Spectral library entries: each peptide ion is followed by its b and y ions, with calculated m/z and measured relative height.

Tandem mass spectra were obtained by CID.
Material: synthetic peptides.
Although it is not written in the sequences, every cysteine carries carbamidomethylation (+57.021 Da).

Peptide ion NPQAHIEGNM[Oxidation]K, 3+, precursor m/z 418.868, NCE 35
1043.494(0.01) (y9),
915.435(0.01) (y8),
844.398(0.01) (y7),
790.384(0.01) (b7),
707.339(0.04) (y6),
661.342(0.01) (b6),
594.255(0.16) (y5),
570.777(1.00) (y10(2+)),
554.746(0.07) (b10(2+)),
548.258(0.17) (b5),
522.251(0.46) (y9(2+)),
481.228(0.07) (b9(2+)),
465.213(0.29) (y4),
458.221(0.99) (y8(2+)),
424.206(0.01) (b8(2+)),
422.703(0.03) (y7(2+)),
411.199(0.05) (b4),
395.696(0.36) (b7(2+)),
354.173(0.26) (y6(2+)),
340.162(0.09) (b3),
331.174(0.06) (b6(2+)),
297.631(0.02) (y5(2+)),
294.148(0.03) (y2),
274.632(0.04) (b5(2+)),
233.110(0.03) (y4(2+)),
212.103(0.10) (b2),
147.113(0.03) (y1)

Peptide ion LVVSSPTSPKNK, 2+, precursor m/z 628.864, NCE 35
1143.637(0.01) (y11),
1110.615(0.06) (b11),
1044.568(0.41) (y10),
996.572(0.04) (b10),
945.500(0.54) (y9),
868.477(0.01) (b9),
858.468(0.31) (y8),
771.436(0.84) (y7),
771.425(0.84) (b8),
684.393(0.01) (b7),
674.383(0.03) (y6),
583.345(0.02) (b6),
573.336(0.07) (y5),
572.322(0.12) (y11(2+)),
522.788(1.00) (y10(2+)),
486.303(0.25) (y4),
486.292(0.25) (b5),
473.254(0.13) (y9(2+)),
429.738(0.10) (y8(2+)),
399.260(0.04) (b4),
389.251(0.01) (y3),
386.222(0.06) (y7(2+)),
337.695(0.01) (y6(2+)),
312.228(0.08) (b3),
261.156(0.04) (y2),
213.160(0.20) (b2)

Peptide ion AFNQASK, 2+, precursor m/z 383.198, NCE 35
694.352(0.03) (y6),
619.283(0.03) (b6),
547.283(1.00) (y5),
532.251(0.05) (b5),
461.214(0.02) (b4),
433.241(0.06) (y4),
347.680(0.06) (y6(2+)),
333.156(0.02) (b3),
305.182(0.05) (y3),
274.145(0.01) (y5(2+)),
234.145(0.07) (y2),
219.113(0.31) (b2),
217.124(0.01) (y4(2+)),
147.113(0.03) (y1)

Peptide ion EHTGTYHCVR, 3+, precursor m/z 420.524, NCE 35
892.409(0.01) (y7),
826.348(0.01) (b7),
734.340(0.01) (y5),
689.289(0.03) (b6),
571.277(0.04) (y4),
543.227(0.08) (b9(2+)),
526.226(0.04) (b5),
497.232(0.74) (y8(2+)),
493.693(0.08) (b8(2+)),
446.708(0.33) (y7(2+)),
434.218(0.12) (y3),
425.178(0.02) (b4),
413.678(1.00) (b7(2+)),
368.156(0.07) (b3),
367.674(0.07) (y5(2+)),
345.148(0.07) (b6(2+)),
286.142(0.13) (y4(2+)),
274.187(0.03) (y2),
267.109(0.08) (b2),
217.613(0.01) (y3(2+)),
213.093(0.02) (b4(2+)),
175.119(0.03) (y1)

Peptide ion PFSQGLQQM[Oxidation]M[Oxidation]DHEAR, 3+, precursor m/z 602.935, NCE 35
1347.578(0.01) (y11),
1295.539(0.01) (b11),
1177.472(0.01) (y9),
1049.414(0.01) (y8),
1033.477(0.01) (b9),
921.355(0.02) (y7),
886.442(0.01) (b8),
855.372(0.24) (y14(2+)),
816.843(0.02) (b14(2+)),
781.838(1.00) (y13(2+)),
774.320(0.09) (y6),
758.383(0.02) (b7),
738.322(0.05) (y12(2+)),
716.803(0.01) (b12(2+)),
674.293(0.24) (y11(2+)),
645.782(0.05) (y10(2+)),
630.325(0.03) (b6),
627.284(0.02) (y5),
589.240(0.09) (y9(2+)),
525.211(0.12) (y8(2+)),
517.241(0.06) (b5),
512.258(0.03) (y4),
461.181(0.03) (y7(2+)),
460.219(0.05) (b4),
387.664(0.02) (y6(2+)),
375.199(0.03) (y3),
332.160(0.03) (b3),
314.146(0.01) (y5(2+)),
256.632(0.01) (y4(2+)),
246.156(0.07) (y2),
245.128(0.09) (b2),
188.103(0.01) (y3(2+)),
175.119(0.01) (y1)

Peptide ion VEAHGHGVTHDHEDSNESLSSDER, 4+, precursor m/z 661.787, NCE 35
1140.518(0.01) (b11),
1123.486(0.01) (y10),
1113.476(0.01) (b21(2+)),
1036.454(0.01) (y9),
1026.444(0.10) (b19(2+)),
969.902(0.36) (b18(2+)),
929.378(0.01) (y16(2+)),
926.386(0.24) (b17(2+)),
922.411(0.01) (y8),
888.432(0.01) (b9),
861.864(0.10) (b16(2+)),
849.024(0.01) (y23(3+)),
824.009(0.02) (b23(3+)),
810.324(0.01) (y14(2+)),
806.010(0.03) (y22(3+)),
804.843(0.01) (b15(2+)),
793.369(0.18) (y7),
787.385(0.01) (b8),
780.995(0.13) (b22(3+)),
761.327(0.04) (b14(2+)),
742.653(0.03) (b21(3+)),
736.644(0.11) (y20(3+)),
713.642(0.48) (b20(3+)),
706.337(0.22) (y6),
688.316(0.03) (b7),
684.632(0.26) (b19(3+)),
652.944(0.90) (y17(3+)),
646.937(1.00) (b18(3+)),
639.292(0.02) (b12(2+)),
631.295(0.03) (b6),
619.921(0.03) (y16(3+)),
619.760(0.03) (y11(2+)),
617.926(0.89) (b17(3+)),
593.253(0.99) (y5),
586.238(0.01) (y15(3+)),
570.763(0.02) (b11(2+)),
562.247(0.01) (y10(2+)),
540.552(0.01) (y14(3+)),
536.898(0.01) (b15(3+)),
518.731(0.01) (y9(2+)),
513.249(0.01) (b10(2+)),
506.221(0.28) (y4),
494.236(0.01) (b5),
469.545(0.01) (b13(3+)),
461.709(0.02) (y8(2+)),
444.720(0.01) (b9(2+)),
437.214(0.01) (b4),
419.188(0.11) (y3),
397.188(0.03) (y7(2+)),
353.672(0.04) (y6(2+)),
344.662(0.01) (b7(2+)),
304.162(0.11) (y2),
300.155(0.01) (b3),
297.130(0.02) (y5(2+)),
296.816(0.02) (b9(3+)),
263.133(0.01) (b8(3+)),
253.614(0.01) (y4(2+)),
230.110(0.01) (b7(3+)),
229.118(0.01) (b2),
219.111(0.01) (b4(2+))

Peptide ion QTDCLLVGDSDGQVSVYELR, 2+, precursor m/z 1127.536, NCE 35
1966.870(0.01) (b18),
1909.932(0.01) (y17),
1837.827(0.02) (b17),
1749.902(0.01) (y16),
1674.764(0.04) (b16),
1636.818(0.08) (y15),
1575.696(0.03) (b15),
1523.734(0.27) (y14),
1488.663(0.08) (b14),
1424.665(1.00) (y13),
1389.595(0.04) (b13),
1367.644(0.11) (y12),
1261.536(0.02) (b12),
1252.617(0.24) (y11),
1204.515(0.05) (b11),
1165.585(0.08) (y10),
1089.488(0.03) (b10),
1063.507(0.02) (y19(2+)),
1050.558(0.22) (y9),
1012.983(0.04) (y18(2+)),
1002.456(0.08) (b9),
993.536(0.06) (y8),
887.429(0.04) (b8),
865.478(0.19) (y7),
830.408(0.17) (b7),
766.409(0.61) (y6),
762.370(0.02) (y14(2+)),
731.339(0.09) (b6),
712.836(0.01) (y13(2+)),
684.326(0.03) (y12(2+)),
679.377(0.11) (y5),
618.255(0.04) (b5),
583.296(0.02) (y10(2+)),
580.309(0.34) (y4),
505.171(0.02) (b4),
417.246(0.09) (y3),
345.140(0.03) (b3)

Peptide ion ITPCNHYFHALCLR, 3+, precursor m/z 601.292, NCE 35
1330.647(0.01) (y10),
1216.604(0.01) (y9),
1170.515(0.01) (b9),
1079.546(0.01) (y8),
1033.456(0.01) (b8),
916.482(0.01) (y7),
886.388(0.01) (b7),
844.893(0.01) (y13(2+)),
814.379(0.01) (b13(2+)),
794.369(1.00) (y12(2+)),
769.414(0.01) (y6),
757.837(0.01) (b12(2+)),
745.843(0.02) (y11(2+)),
723.324(0.01) (b6),
665.827(0.02) (y10(2+)),
632.355(0.03) (y5),
621.280(0.01) (b10(2+)),
585.761(0.03) (b9(2+)),
561.318(0.02) (y4),
540.276(0.01) (y8(2+)),
517.232(0.01) (b8(2+)),
472.222(0.01) (b4),
458.745(0.01) (y7(2+)),
448.234(0.01) (y3),
385.211(0.01) (y6(2+)),
362.166(0.01) (b6(2+)),
316.681(0.01) (y5(2+)),
312.192(0.01) (b3),
288.203(0.01) (y2),
281.163(0.01) (y4(2+)),
215.139(0.03) (b2),
175.119(0.01) (y1)

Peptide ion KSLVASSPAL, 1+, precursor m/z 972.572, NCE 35
844.477(0.04) (y9),
841.478(0.32) (b9),
770.441(0.05) (b8),
757.445(0.02) (y8),
673.388(1.00) (b7),
644.361(0.05) (y7),
586.356(0.17) (b6),
545.293(0.04) (y6),
499.324(0.16) (b5),
474.256(0.01) (y5),
428.287(0.07) (b4),
387.224(0.02) (y4),
329.218(0.01) (b3),
300.192(0.05) (y3)

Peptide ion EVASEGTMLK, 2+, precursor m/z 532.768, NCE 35
935.487(0.05) (y9),
918.424(0.06) (b9),
836.418(0.38) (y8),
805.340(0.02) (b8),
765.381(0.28) (y7),
678.349(0.33) (y6),
674.299(0.01) (b7),
573.251(0.01) (b6),
549.307(1.00) (y5),
516.230(0.10) (b5),
492.285(0.10) (y4),
468.247(0.03) (y9(2+)),
418.713(0.46) (y8(2+)),
391.237(0.18) (y3),
387.187(0.07) (b4),
383.194(0.10) (y7(2+)),
300.155(0.01) (b3),
275.157(0.01) (y5(2+)),
260.197(0.21) (y2),
229.118(0.09) (b2)